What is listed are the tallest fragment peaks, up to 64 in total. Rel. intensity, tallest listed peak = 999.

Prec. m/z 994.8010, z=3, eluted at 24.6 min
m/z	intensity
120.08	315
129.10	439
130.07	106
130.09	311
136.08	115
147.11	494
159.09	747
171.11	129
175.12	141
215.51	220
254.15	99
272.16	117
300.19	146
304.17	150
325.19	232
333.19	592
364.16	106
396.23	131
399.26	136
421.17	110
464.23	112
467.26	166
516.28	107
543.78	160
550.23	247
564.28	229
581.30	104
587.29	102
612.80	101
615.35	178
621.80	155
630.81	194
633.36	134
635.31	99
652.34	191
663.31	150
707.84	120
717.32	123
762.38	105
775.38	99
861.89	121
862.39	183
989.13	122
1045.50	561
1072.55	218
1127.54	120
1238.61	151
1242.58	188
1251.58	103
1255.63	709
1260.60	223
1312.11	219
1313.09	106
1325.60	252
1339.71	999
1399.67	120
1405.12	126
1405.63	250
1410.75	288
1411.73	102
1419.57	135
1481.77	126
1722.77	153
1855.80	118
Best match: VGFVFREHNSSPGYYDGRYWTMWK (0.90)
Mods: none; Error: +3.5 ppm; Explained intensity: 45%; Precursor neutral mass: 2981.381 Da
Peak labels: 120.08 -> imm F; 129.10 -> a2; 130.09 -> y1-NH3; 136.08 -> imm Y; 147.11 -> y1; 159.09 -> imm W; 304.17 -> b3; 333.19 -> y2; 464.23 -> y3; 543.78 -> b9^2+; 564.28 -> y8^2+; 587.29 -> b10^2+; 621.80 -> b11-H2O^2+; 630.81 -> b11^2+; 707.84 -> b13^2+; 861.89 -> y13^2+; 862.39 -> b15-NH3^2+; 989.13 -> prec-NH3^3+; 1127.54 -> y8; 1242.58 -> y9; 1260.60 -> b11; 1325.60 -> b22^2+; 1405.12 -> y22-NH3^2+; 1405.63 -> y10; 1722.77 -> y13

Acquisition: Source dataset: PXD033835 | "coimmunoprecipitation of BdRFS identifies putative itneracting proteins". Biological source: Brachypodium distachyon. The digestion used trypsin. The spectra come from Q Exactive HF, and fragmentation was by HCD.